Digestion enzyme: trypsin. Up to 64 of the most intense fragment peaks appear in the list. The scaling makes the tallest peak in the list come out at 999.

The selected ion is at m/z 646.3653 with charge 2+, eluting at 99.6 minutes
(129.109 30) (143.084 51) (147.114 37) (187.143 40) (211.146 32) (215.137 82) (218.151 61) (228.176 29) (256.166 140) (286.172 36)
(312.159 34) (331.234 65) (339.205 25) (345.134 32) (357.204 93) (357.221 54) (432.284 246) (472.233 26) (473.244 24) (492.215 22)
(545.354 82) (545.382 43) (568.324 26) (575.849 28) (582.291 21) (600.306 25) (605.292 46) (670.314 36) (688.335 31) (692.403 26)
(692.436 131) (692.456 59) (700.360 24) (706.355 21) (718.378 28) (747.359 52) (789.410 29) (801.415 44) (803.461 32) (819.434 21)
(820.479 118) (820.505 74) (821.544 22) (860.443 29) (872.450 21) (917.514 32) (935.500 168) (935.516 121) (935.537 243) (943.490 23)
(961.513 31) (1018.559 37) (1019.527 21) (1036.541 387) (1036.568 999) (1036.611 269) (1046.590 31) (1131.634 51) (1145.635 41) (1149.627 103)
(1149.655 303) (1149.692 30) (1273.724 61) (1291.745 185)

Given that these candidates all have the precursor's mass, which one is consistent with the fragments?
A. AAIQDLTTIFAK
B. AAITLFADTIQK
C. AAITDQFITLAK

C.

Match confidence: confident, 99%
What each peak is: 143.084 [b2+]; 147.114 [y1+]; 218.151 [y2+]; 256.166 [b3+]; 331.234 [y3+]; 339.205 [b4-H2O+]; 432.284 [y4+]; 472.233 [b5+]; 582.291 [b6-H2O+]; 600.306 [b6+]; 692.436 [y6+]; 747.359 [b7+]; 803.461 [y7-NH3+]; 820.505 [y7+]; 860.443 [b8+]; 917.514 [y8-H2O+]; 935.516 [y8+]; 943.490 [b9-H2O+]; 961.513 [b9+]; 1018.559 [y9-H2O+]; 1019.527 [y9-NH3+]; 1036.568 [y9+]; 1131.634 [y10-H2O+]; 1145.635 [b11+]; 1149.655 [y10+]